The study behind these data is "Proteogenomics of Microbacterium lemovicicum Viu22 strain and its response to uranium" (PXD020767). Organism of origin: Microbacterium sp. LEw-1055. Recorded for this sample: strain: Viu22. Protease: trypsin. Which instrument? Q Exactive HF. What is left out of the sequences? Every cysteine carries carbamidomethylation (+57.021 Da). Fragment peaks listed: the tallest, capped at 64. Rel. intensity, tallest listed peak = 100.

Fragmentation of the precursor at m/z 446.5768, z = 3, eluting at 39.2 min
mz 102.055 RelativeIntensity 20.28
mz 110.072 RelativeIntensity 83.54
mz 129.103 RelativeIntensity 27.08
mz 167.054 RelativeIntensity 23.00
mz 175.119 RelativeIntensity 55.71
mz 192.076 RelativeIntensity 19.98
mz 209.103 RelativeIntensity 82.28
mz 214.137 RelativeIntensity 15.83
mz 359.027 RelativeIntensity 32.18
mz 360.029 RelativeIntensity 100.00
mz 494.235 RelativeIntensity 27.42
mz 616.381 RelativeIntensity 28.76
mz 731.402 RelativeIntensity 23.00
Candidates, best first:
1. AHVDAIDEALKR (90%)
PTMs: none; Intensity explained: 60%; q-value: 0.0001; Observed mass: 1336.709 Da; Order taken from the database: A1-H2, V3-A5, E8-K11
Peak labels:
| m/z | ion |
|---|---|
| 175.119 | y(1)+ |
| 616.381 | y(5)+ |
| 731.402 | y(6)+ |
| 209.103 | b(2)+ |
| 494.235 | b(5)+ |
| 102.055 | immonium E |
| 110.072 | immonium H |